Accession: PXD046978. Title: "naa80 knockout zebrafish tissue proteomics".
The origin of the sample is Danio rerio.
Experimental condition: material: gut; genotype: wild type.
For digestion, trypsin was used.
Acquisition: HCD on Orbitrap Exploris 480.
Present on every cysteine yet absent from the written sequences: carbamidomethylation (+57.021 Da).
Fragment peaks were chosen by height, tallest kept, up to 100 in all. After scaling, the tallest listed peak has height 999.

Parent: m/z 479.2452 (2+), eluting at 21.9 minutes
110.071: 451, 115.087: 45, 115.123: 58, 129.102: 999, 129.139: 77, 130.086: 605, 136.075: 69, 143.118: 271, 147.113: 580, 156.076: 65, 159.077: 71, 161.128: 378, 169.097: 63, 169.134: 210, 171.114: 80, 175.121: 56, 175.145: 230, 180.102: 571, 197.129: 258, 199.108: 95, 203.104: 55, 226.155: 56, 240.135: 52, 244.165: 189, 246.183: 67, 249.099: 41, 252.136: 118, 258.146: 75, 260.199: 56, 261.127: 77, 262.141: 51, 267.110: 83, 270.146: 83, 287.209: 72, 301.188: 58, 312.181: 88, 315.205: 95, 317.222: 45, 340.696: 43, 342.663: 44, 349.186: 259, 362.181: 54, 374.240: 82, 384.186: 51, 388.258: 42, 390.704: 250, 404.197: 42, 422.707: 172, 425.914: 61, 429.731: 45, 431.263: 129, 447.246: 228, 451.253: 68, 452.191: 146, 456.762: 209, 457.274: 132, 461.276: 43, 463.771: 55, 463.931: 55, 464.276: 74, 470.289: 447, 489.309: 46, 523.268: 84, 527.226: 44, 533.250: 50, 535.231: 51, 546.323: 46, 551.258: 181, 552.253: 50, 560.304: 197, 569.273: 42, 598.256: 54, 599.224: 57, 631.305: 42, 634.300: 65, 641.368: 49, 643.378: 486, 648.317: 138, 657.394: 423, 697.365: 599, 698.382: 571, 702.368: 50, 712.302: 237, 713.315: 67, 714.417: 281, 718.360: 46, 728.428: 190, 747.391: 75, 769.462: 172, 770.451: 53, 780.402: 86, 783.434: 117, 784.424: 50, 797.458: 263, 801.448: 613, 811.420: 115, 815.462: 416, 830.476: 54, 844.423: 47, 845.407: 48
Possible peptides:
- LM(+15.99)HENAVK (confidence 0.99)
Chemical formula: C40H68N12O13S | Calculated mass: 956.4750 Da | Precursor error: +0.9 ppm | Bonds covered: 7 of 7 | Organism: Danio rerio | Residues the ladder does not order: none
Peak annotations: 110.071 -> Imm-H, 129.102 -> y1-H2O, 130.086 -> y1-NH3, 147.113 -> y1, 197.129 -> b2-CH4SO, 246.183 -> y2, 261.127 -> b2, 317.222 -> y3, 349.186 -> y6^2, 390.704 -> y7-CH4SO^2, 422.707 -> y7^2, 431.263 -> y4, 447.246 -> p-CH4SO^2, 452.191 -> internal HENA, 527.226 -> b4, 560.304 -> y5, 697.365 -> y6, 712.302 -> b6, 780.402 -> y7-CH4SO